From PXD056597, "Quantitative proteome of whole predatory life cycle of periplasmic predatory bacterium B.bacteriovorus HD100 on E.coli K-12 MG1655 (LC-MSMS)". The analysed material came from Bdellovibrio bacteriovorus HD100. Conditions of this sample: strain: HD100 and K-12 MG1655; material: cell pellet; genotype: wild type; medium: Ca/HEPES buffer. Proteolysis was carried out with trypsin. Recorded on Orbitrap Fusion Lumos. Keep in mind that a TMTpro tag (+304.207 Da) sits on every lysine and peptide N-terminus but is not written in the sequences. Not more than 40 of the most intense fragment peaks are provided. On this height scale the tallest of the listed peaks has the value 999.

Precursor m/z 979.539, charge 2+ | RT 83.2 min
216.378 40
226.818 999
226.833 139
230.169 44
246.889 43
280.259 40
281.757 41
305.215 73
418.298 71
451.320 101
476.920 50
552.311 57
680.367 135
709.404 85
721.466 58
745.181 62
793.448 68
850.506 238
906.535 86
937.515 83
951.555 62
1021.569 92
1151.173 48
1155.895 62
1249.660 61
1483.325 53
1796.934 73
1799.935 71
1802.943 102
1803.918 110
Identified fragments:
451.320  y1 +K
709.404  y3 +EE
937.515  y5 +ID
680.367  b4
793.448  b5 +I
906.535  b6 +L
1021.569  b7 +D
305.215  cleaved tag
Interpretation: GFGNILDIDEEK
Confidence: 99%
Intensity explained: 22% | Bonds covered: 6 of 11 | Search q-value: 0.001 | Protein match: UvrABC system protein A (uvrA, Q6MRC9) | Position in protein: 335-346